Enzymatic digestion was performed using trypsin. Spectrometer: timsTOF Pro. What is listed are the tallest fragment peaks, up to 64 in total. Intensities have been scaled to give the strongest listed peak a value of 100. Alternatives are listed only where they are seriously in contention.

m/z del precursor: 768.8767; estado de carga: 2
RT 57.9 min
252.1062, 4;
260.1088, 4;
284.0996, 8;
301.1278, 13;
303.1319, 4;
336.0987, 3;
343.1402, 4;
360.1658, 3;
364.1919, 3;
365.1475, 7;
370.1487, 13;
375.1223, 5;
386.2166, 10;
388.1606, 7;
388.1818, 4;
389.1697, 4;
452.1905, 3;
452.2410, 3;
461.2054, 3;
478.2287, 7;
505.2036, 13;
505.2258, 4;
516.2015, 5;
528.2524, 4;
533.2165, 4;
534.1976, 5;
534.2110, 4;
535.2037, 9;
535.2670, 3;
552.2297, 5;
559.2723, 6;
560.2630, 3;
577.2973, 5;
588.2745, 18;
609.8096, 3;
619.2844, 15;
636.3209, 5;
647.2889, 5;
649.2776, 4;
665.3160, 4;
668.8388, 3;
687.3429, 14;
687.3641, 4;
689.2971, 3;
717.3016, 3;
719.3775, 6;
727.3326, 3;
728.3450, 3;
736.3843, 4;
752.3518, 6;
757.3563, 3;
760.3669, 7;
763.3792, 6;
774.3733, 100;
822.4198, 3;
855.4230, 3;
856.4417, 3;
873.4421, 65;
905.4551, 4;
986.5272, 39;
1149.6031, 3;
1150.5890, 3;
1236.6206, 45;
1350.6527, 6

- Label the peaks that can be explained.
  y7 774.3733; y8 873.4421; y11 1236.6206; y9 986.5272; y5 588.2745; y6 687.3429; b3-H2O 370.1487; b2 301.1278; y3 386.2166; b2-NH3 284.0996; b3 388.1606; internal NSYL 478.2287; prec-NH3^2 760.3669; internal NSY 365.1475; b6 763.3792; y12 1350.6527; b5-NH3 647.2889; b4-NH3 534.1976; internal SVSD 389.1697; b4-H2O 533.2165; y11-H2O^2 609.8096; y7-NH3 757.3563; y10 1149.6031; y8-H2O 855.4230; a3 360.1658

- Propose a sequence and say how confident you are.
  WNSYLVSVSDNPR
How sure: 99%
Other candidates: nothing close

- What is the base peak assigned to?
  The ion y7 gives the peak at m/z 774.3733; it corresponds to the last 7 residues (SVSDNPR), charge 1+.

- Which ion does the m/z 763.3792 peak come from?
  The peak at m/z 763.3792 is assigned to b6, which represents the first 6 residues (WNSYLV), charge 1+.